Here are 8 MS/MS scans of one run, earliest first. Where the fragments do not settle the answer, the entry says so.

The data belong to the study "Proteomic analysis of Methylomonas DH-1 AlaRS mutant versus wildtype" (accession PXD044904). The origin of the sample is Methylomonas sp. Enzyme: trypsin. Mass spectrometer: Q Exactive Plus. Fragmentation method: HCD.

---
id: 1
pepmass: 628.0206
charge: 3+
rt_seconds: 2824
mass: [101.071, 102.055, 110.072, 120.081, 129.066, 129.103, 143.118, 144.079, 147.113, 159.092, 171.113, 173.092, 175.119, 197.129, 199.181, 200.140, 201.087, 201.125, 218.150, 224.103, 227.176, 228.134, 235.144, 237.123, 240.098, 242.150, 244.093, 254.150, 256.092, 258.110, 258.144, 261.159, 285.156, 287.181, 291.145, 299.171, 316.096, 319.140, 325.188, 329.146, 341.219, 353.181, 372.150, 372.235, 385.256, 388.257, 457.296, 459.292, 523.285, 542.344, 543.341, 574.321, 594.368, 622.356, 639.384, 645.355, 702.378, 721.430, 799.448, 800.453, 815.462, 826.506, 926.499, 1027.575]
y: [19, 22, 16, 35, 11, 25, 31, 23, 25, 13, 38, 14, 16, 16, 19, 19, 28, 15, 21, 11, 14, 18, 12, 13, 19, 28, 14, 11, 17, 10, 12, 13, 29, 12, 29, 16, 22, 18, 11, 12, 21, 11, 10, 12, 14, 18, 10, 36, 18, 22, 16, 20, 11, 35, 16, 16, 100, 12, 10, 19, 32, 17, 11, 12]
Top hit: VANLAGLVAEQLGADAGLAK isolated at M+1
Assignment confidence: 99%
Mods: none
Calculated mass: 1880.0367 Da
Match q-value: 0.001
Residues whose order the peaks leave open: V1-A2, L4-L7, V8-Q11, G17-L18
Peak identities: 101.071: imm. Q | 102.055: imm. E | 129.103: y1-H2O | 143.118: a2 | 147.113: y1 | 171.113: b2 | 200.140: y2-H2O | 201.125: y2-NH3 | 218.150: y2 | 242.150: LAG internal | 244.093: GAD internal | 258.110: ADA internal | 285.156: b3 | 299.171: ANL internal | 329.146: AEQ internal | 341.219: AGLV internal | 388.257: y4 | 459.292: y5 | 574.321: y6 | 622.356: b7-NH3 | 639.384: b7 | 645.355: y7 | 702.378: y8 | 721.430: b8-NH3 | 815.462: y9 | 926.499: y10-NH3

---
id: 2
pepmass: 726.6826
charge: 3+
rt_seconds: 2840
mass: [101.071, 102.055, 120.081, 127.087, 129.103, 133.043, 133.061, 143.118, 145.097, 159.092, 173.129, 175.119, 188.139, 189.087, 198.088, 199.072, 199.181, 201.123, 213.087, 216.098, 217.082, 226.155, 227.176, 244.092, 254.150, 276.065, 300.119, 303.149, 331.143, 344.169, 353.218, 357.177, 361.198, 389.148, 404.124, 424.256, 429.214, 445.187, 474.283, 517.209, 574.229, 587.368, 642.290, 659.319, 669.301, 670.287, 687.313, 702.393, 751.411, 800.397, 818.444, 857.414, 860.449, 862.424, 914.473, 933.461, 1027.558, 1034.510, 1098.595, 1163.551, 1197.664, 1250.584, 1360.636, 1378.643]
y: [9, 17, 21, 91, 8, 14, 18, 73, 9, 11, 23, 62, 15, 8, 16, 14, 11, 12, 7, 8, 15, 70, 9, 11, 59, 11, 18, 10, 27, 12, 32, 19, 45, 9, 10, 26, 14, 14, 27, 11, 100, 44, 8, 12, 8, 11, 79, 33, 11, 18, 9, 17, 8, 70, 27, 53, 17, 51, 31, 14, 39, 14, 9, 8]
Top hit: (cam)-LC(cam)NELIGASETAC(cam)DLLWR
Assignment confidence: 85%
Mods: carbamidomethylation on the N-terminus, carbamidomethylation on C2 and carbamidomethylation on C13
Calculated mass: 2177.0245 Da
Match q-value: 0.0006
Residues whose order the peaks leave open: L1-C2
Peak identities: 102.055: imm. E | 133.043: imm. C(cam) | 143.118: a1 | 159.092: imm. W | 175.119: y1 | 189.087: SE-CO internal | 198.088: GAS-H2O internal | 199.072: SE-H2O internal | 199.181: LI-CO internal | 216.098: GAS internal | 217.082: SE internal | 227.176: LI internal | 244.092: NE internal | 276.065: C(cam)D internal | 303.149: a2 | 331.143: b2 | 344.169: y2-NH3 | 357.177: NEL internal | 361.198: y2 | 389.148: C(cam)DL internal | 404.124: C(cam)NE internal | 445.187: b3 | 474.283: y3 | 517.209: C(cam)NEL internal | 574.229: b4 | 587.368: y4 | 659.319: a5 | 669.301: b5-H2O | 670.287: b5-NH3 | 687.313: b5 | 702.393: y5 | 800.397: b6 | 857.414: b7 | 862.424: y6 | 933.461: y7 | 1034.510: y8 | 1163.551: y9 | 1250.584: y10 | 1360.636: y12-H2O | 1378.643: y12

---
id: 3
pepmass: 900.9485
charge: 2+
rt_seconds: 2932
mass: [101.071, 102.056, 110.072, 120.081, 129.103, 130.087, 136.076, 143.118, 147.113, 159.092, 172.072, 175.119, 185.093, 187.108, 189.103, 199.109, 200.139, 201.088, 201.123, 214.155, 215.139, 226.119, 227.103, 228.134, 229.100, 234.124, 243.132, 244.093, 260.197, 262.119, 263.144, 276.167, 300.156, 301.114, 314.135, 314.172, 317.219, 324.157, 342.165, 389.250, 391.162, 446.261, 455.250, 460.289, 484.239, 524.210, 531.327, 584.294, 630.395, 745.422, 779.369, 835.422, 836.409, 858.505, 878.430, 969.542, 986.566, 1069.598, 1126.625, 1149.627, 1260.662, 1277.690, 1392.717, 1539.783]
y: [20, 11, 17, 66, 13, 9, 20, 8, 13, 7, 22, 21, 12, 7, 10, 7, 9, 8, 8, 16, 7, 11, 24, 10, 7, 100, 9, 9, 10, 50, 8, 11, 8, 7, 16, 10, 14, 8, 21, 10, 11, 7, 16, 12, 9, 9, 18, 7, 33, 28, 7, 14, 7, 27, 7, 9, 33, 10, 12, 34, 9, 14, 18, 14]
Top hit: (cam)-GFFDQYQLDVAALTR
Assignment confidence: 70%
Peak identities: 101.071: imm. Q | 120.081: imm. F | 136.076: imm. Y | 175.119: y1 | 215.139: LT internal | 234.124: a2 | 244.093: DQ internal | 262.119: b2 | 276.167: y2 | 389.250: y3 | 391.162: FDQ internal | 460.289: y4 | 524.210: b4 | 531.327: y5 | 630.395: y6 | 745.422: y7 | 835.422: y14-NH3^2+ | 858.505: y8 | 969.542: y9-NH3 | 986.566: y9 | 1149.627: y10 | 1260.662: y11-NH3 | 1277.690: y11 | 1392.717: y12 | 1539.783: y13

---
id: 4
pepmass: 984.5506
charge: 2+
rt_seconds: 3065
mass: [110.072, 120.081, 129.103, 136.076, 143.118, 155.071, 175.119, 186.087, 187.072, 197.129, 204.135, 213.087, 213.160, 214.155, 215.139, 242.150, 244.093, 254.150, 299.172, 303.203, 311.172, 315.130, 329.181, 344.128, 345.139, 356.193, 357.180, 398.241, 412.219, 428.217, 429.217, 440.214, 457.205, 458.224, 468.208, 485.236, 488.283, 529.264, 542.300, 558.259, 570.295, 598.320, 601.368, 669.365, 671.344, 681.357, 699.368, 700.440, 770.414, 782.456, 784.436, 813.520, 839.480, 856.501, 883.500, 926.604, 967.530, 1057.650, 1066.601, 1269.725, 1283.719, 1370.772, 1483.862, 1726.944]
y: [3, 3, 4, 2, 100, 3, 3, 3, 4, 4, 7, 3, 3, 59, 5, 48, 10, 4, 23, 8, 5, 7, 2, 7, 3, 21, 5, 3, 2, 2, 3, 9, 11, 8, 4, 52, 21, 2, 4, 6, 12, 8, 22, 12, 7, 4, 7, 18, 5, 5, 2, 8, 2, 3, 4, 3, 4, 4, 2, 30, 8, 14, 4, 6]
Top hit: (cam)-IAGGEITPDMLIVLGQVGK
Assignment confidence: 40%
Peak identities: 129.103: y1-H2O | 143.118: a1 | 186.087: GQ internal | 187.072: GE internal | 197.129: IT-H2O internal | 204.135: y2 | 213.087: PD internal | 213.160: IV internal | 214.155: a2 | 215.139: IT internal | 242.150: b2 | 244.093: GGE internal | 299.172: b3 | 303.203: y3 | 315.130: AGGE internal | 344.128: PDM internal | 356.193: b4 | 357.180: GGEI internal | 398.241: VLGQ internal | 485.236: b5 | 488.283: y5 | 570.295: PDMLI internal | 598.320: b6 | 601.368: y6 | 669.365: PDMLIV internal | 681.357: b7-H2O | 699.368: b7 | 700.440: y7 | 813.520: y8 | 926.604: y9 | 1057.650: y10 | 1269.725: y12 | 1370.772: y13 | 1483.862: y14 | 1726.944: y17

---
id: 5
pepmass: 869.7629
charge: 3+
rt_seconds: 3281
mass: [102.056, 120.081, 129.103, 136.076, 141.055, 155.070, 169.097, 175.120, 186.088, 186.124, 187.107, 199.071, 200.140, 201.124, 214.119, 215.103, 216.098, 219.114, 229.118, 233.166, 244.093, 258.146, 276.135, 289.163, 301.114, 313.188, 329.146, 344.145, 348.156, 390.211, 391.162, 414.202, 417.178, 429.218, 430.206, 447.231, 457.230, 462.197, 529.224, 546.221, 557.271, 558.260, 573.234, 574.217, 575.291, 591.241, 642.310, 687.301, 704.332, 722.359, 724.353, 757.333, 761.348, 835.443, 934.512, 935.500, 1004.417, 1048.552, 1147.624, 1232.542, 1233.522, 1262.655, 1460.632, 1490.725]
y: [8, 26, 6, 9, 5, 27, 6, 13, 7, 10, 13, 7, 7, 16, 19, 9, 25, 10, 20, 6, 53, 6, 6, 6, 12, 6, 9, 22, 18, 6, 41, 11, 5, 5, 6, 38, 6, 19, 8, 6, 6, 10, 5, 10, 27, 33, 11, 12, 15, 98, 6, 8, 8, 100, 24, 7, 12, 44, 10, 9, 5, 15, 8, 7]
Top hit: (cam)-GEFAELGQDIDIDVNVIFQGTNR
Assignment confidence: 70%
Peak identities: 102.056: imm. E | 120.081: imm. F | 175.120: y1 | 186.088: GQ internal | 186.124: VN-CO internal | 187.107: DV-CO internal | 201.124: DI-CO internal | 214.119: VN internal | 215.103: DV internal | 216.098: a2 | 219.114: FA internal | 229.118: DI internal | 244.093: b2 | 276.135: FQ internal | 289.163: y2 | 301.114: GQD internal | 313.188: VNV internal | 329.146: DVN internal | 344.145: DID internal | 348.156: EFA internal | 390.211: y3 | 391.162: b3 | 414.202: LGQD internal | 429.218: y4-H2O | 430.206: y4-NH3 | 447.231: y4 | 457.230: DIDI internal | 462.197: b4 | 558.260: y5-NH3 | 573.234: b5-H2O | 575.291: y5 | 591.241: b5 | 704.332: b6 | 722.359: y6 | 761.348: b7 | 835.443: y7 | 934.512: y8 | 1048.552: y9 | 1147.624: y10 | 1232.542: b11 | 1262.655: y11

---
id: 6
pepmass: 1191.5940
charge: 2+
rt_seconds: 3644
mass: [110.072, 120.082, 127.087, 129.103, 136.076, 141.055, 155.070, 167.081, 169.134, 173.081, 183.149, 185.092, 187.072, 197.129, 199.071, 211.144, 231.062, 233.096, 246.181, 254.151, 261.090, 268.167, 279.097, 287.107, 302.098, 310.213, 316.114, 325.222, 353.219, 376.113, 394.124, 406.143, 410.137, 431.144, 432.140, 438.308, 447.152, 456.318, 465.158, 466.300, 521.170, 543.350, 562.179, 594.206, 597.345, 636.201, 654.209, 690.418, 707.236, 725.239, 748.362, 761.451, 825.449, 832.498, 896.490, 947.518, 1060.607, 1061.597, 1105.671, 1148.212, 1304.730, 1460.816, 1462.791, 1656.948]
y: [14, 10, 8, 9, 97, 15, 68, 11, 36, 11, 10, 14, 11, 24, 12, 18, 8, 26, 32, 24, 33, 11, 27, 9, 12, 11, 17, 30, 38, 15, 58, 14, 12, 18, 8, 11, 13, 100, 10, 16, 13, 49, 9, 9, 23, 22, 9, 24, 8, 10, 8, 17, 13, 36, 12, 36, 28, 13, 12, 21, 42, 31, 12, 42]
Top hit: EMYDDAPVGVLMLDAAFSPIVK isolated at M+1
Assignment confidence: 99%
Mods: none
Calculated mass: 2380.1695 Da
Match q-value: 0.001
Residues whose order the peaks leave open: E1-M2, Y3-D5, P7-V8, G9-V10, L11-M12, P19-I20, V21-K22
Peak identities: 120.082: imm. F | 129.103: y1-H2O | 136.076: imm. Y | 167.081: SP-H2O internal | 169.134: PV-CO internal | 183.149: PI-CO internal | 185.092: SP internal | 187.072: DA internal | 197.129: PV internal | 211.144: PI internal | 231.062: DD internal | 233.096: a2 | 246.181: y2 | 254.151: PVG internal | 261.090: b2 | 268.167: APV internal | 279.097: YD internal | 302.098: DDA internal | 310.213: PIV internal | 353.219: PVGV internal | 394.124: YDD internal | 406.143: b3-H2O | 410.137: MYD internal | 438.308: y4-H2O | 456.318: y4 | 465.158: YDDA internal | 466.300: PVGVL internal | 521.170: b4-H2O | 543.350: y5 | 597.345: PVGVLM internal | 636.201: b5-H2O | 654.209: b5 | 690.418: y6 | 707.236: b6-H2O | 725.239: b6 | 761.451: y7 | 832.498: y8 | 947.518: y9 | 1060.607: y10 | 1304.730: y12 | 1460.816: y14 | 1656.948: y16

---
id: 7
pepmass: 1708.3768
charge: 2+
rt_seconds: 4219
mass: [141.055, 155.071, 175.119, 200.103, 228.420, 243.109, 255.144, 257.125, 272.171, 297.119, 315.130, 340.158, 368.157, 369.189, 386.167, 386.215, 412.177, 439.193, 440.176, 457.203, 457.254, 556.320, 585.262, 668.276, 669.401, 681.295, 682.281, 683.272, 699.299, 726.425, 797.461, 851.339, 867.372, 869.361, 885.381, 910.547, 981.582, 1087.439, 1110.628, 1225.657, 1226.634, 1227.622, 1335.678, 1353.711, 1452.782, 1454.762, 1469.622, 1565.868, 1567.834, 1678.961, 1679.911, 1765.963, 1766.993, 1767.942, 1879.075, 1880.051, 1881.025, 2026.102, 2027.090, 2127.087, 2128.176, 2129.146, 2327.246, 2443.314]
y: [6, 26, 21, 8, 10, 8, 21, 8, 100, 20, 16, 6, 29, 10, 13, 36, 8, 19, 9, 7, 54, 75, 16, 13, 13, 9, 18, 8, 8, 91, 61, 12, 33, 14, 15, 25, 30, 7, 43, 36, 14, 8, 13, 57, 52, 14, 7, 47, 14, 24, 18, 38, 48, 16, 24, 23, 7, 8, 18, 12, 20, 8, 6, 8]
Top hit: EANAAQNWSDSLTFLSLLVQDEALAGIVANPR isolated at M+2
Assignment confidence: 99%
Mods: none
Calculated mass: 3412.7263 Da
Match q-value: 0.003
Residues whose order the peaks leave open: E1-N3, S9-D10, S11-F14
Peak identities: 175.119: y1 | 200.103: AQ internal | 243.109: QN internal | 255.144: y2-NH3 | 257.125: ANA internal | 272.171: y2 | 297.119: b3-H2O | 315.130: b3 | 368.157: b4-H2O | 369.189: y3-NH3 | 386.167: b4 | 386.215: y3 | 439.193: b5-H2O | 440.176: b5-NH3 | 457.203: b5 | 457.254: y4 | 556.320: y5 | 585.262: b6 | 669.401: y6 | 681.295: b7-H2O | 682.281: b7-NH3 | 699.299: b7 | 726.425: y7 | 797.461: y8 | 867.372: b8-H2O | 885.381: b8 | 910.547: y9 | 981.582: y10 | 1087.439: b10 | 1110.628: y11 | 1225.657: y12 | 1353.711: y13 | 1452.782: y14 | 1565.868: y15 | 1678.961: y16 | 1765.963: y17 | 1879.075: y18

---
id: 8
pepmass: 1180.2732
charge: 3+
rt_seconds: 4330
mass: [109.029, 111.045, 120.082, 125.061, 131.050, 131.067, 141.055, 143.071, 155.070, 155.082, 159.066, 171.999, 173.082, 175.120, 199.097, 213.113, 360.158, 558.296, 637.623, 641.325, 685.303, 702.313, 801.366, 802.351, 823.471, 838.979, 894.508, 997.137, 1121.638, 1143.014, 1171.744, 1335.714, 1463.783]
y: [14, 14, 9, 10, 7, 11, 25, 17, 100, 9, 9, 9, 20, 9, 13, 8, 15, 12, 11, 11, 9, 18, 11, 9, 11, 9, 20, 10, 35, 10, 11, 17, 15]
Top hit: QDPFDVVTISEVLETTGELQDVGGLAYLSTLAR isolated at M+2
Assignment confidence: 60%
Other candidates: QDPFDVVTLSEVLETTGELQDVGGLAYLSTLAR isolated at M+2 (confidence 30%)
Peak identities, assuming the first: 120.082: imm. F | 175.120: y1 | 360.158: DPF internal | 558.296: PFDVV internal | 702.313: b6 | 823.471: y7 | 894.508: y8 | 1121.638: y11 | 1463.783: y14